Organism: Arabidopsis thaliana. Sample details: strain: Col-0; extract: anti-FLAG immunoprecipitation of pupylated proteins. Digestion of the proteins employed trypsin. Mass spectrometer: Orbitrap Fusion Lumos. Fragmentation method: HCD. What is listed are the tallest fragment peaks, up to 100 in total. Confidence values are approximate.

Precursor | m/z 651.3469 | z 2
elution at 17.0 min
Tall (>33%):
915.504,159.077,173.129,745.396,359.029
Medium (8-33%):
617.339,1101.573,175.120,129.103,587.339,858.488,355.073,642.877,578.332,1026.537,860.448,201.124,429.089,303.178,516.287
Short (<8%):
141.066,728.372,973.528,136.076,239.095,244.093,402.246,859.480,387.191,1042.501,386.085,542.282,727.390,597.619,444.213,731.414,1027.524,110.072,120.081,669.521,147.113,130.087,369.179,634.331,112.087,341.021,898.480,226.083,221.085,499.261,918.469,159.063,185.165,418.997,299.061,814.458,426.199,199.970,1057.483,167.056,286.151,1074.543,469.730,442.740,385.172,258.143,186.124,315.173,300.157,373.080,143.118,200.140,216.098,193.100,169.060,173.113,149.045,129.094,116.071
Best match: SLE[+57.0215]GLQTNVQR, probability 55%; [+57.0215]-SLEGLQTNVQR, probability 30%
Identified fragments (top candidate): R-NH3 immonium = 112.087; a2 = 173.129; y1 = 175.120; b2 = 201.124; int TN = 216.098; int E[+57.0215]G-H2O = 226.083; int E[+57.0215]G = 244.093; y2-NH3 = 286.151; int LE[+57.0215] = 300.157; y2 = 303.178; b3-H2O = 369.179; b3 = 387.191; y3 = 402.246; b4-H2O = 426.199; b4 = 444.213; y4-NH3 = 499.261; y4 = 516.287; y9-H2O(2+) = 542.282; y5 = 617.339; y6-H2O = 727.390; y6-NH3 = 728.372; y6 = 745.396; y7 = 858.488; y8-NH3 = 898.480; y8 = 915.504; y9 = 1101.573